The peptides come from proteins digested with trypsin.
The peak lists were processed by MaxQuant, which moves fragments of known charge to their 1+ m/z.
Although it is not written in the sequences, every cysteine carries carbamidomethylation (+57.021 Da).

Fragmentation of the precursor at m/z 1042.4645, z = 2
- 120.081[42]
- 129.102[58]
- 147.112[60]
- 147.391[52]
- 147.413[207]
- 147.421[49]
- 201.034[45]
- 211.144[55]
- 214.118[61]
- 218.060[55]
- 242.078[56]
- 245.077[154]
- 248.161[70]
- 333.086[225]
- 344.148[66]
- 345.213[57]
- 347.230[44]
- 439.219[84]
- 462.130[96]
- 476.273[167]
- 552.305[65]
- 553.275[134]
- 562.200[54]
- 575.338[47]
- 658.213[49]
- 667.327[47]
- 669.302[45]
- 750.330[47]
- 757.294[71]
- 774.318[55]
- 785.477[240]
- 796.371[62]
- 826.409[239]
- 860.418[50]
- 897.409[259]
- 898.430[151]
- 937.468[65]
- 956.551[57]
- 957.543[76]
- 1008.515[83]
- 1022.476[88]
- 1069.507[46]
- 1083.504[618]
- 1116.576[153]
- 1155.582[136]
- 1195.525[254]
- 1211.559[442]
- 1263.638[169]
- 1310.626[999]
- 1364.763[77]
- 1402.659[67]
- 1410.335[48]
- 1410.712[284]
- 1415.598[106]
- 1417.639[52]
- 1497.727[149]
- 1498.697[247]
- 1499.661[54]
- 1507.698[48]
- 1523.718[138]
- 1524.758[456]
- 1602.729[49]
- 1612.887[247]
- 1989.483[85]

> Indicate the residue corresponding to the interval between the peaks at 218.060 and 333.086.
Subtraction gives 115.026, which matches the residue mass of aspartate (D) (115.027).

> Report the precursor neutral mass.
2082.914 Da, calculated as (m/z − 1.00728) × 2.

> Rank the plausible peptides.
GCDEVNVVQWTEDLYEK
Est. probability: 0.99

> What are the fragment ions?
129.102 = y(1)-H2O, 147.112 = y(1), 218.060 = b(2), 333.086 = b(3), 344.148 = DEV internal, 439.219 = y(3), 462.130 = b(4), 552.305 = y(4), 658.213 = b(6)-NH3, 667.327 = y(5), 757.294 = b(7)-NH3, 774.318 = b(7), 796.371 = y(6), 897.409 = y(7), 1083.504 = y(8), 1211.559 = y(9), 1310.626 = y(10), 1523.718 = y(12)

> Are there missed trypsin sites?
No.